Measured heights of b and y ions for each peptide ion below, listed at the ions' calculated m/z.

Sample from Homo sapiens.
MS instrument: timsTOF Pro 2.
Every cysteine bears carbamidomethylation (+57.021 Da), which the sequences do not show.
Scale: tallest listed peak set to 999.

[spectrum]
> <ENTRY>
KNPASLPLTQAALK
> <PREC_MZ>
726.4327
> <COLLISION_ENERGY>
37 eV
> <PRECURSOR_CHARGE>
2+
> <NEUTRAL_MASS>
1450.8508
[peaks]
498.267[724] (b5)
611.351[799] (b6)
631.377[999] (y6)
841.514[816] (y8)
1041.630[575] (y10)
1209.720[383] (y12)

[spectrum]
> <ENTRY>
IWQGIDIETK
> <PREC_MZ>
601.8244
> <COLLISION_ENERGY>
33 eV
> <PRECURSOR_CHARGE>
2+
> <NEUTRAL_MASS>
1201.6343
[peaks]
248.160[158] (y2)
300.171[197] (b2)
377.203[271] (y3)
428.229[225] (b3)
485.251[134] (b4)
490.287[94] (y4)
605.314[243] (y5)
713.362[132] (b6)
718.398[96] (y6)
775.420[999] (y7)
903.478[640] (y8)
1089.557[217] (y9)

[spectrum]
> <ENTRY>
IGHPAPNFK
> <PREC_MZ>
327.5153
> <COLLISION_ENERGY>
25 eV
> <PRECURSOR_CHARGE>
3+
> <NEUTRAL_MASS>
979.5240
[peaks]
294.181[535] (y2)
308.172[384] (b3)
405.224[513] (b4)
408.224[259] (y3)
476.262[321] (b5)
505.277[513] (y4)
576.314[352] (y5)
673.367[999] (y6)

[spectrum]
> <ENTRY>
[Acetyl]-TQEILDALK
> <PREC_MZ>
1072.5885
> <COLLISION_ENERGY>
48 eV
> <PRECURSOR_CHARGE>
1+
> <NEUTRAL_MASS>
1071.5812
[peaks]
401.167[605] (b3)
446.261[693] (y4)
514.251[632] (b4)
559.345[999] (y5)
627.335[625] (b5)
672.429[347] (y6)
742.362[625] (b6)
813.399[299] (b7)
926.483[544] (b8)

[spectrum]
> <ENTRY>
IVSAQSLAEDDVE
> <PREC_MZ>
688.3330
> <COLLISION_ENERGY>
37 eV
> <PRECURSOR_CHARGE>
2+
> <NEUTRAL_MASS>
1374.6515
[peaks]
213.160[424] (b2)
247.129[57] (y2)
300.192[405] (b3)
371.229[689] (b4)
477.183[322] (y4)
499.287[588] (b5)
586.320[860] (b6)
606.225[392] (y5)
677.262[550] (y6)
699.404[341] (b7)
770.441[487] (b8)
790.346[411] (y7)
877.379[234] (y8)
899.483[474] (b9)
1005.437[329] (y9)
1014.510[291] (b10)
1129.537[999] (b11)
1228.606[291] (b12)

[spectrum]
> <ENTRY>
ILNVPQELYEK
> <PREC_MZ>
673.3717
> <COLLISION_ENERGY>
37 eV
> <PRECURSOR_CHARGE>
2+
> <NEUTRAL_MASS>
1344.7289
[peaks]
227.175[116] (b2)
276.155[161] (y2)
341.218[97] (b3)
439.219[148] (y3)
440.287[119] (b4)
537.340[107] (b5)
552.303[101] (y4)
681.345[120] (y5)
794.441[115] (b7)
809.404[137] (y6)
906.457[999] (y7)
1005.525[313] (y8)
1070.588[123] (b9)
1119.568[212] (y9)
1199.631[56] (b10)
1232.652[87] (y10)

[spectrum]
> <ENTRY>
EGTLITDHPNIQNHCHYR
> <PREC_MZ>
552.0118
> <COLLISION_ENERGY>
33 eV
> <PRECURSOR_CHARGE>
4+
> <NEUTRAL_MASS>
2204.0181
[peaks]
175.119[43] (y1)
338.182[352] (y2)
443.690[461] (y6^2+)
475.241[357] (y3)
621.283[561] (y9^2+)
635.272[309] (y4)
669.810[932] (y10^2+)
730.362[357] (b7)
738.339[999] (y11^2+)
772.331[333] (y5)
795.853[614] (y12^2+)
846.376[314] (y13^2+)
867.421[338] (b8)
886.374[138] (y6)
959.460[366] (y15^2+)
1014.432[128] (y7)
1241.559[395] (y9)

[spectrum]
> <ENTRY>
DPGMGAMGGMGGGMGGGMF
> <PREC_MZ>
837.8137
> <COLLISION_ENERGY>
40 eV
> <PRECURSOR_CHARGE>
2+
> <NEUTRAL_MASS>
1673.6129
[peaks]
213.087[163] (b2)
270.108[298] (b3)
297.127[330] (y2)
354.148[402] (y3)
401.149[350] (b4)
411.170[163] (y4)
458.170[463] (b5)
468.191[332] (y5)
529.208[678] (b6)
599.232[233] (y6)
656.253[264] (y7)
660.248[999] (b7)
713.275[102] (y8)
717.269[378] (b8)
770.296[441] (y9)
774.291[423] (b9)
901.336[115] (y10)
905.331[461] (b10)
958.358[366] (y11)
962.353[237] (b11)
1015.379[136] (y12)
1019.374[378] (b12)
1076.396[934] (b13)
1146.420[113] (y13)
1207.436[242] (b14)
1217.457[140] (y14)
1264.458[230] (b15)
1274.479[106] (y15)
1321.479[104] (b16)
1378.501[305] (b17)
1405.519[68] (y16)
1509.541[81] (b18)

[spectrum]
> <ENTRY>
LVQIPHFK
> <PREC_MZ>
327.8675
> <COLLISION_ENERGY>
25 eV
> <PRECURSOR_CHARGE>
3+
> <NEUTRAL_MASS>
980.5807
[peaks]
294.181[764] (y2)
431.240[999] (y3)
528.293[757] (y4)
641.377[433] (y5)
769.436[485] (y6)